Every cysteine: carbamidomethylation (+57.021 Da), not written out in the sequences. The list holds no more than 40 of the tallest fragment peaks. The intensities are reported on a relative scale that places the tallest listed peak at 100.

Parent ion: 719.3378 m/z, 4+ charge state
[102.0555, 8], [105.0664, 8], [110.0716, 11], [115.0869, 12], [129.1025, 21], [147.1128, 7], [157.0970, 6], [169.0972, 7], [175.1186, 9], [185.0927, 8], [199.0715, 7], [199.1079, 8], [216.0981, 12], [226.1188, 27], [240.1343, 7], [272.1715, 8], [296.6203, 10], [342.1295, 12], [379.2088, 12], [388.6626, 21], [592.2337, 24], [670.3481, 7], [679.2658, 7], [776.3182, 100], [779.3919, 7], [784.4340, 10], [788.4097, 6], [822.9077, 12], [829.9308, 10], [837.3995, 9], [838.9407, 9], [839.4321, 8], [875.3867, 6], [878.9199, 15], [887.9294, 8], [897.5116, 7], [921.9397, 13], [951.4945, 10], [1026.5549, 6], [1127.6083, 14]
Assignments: no ion series assigned
Top hit: unidentified

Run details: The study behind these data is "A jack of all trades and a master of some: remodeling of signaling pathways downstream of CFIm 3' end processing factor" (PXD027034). Origin (species): Homo sapiens. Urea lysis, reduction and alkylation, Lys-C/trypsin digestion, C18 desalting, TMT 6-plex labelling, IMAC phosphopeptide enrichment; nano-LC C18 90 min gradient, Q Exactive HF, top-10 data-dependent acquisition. Experimental condition: material: cultured cells (cell line). Spectrometer: Q Exactive HF.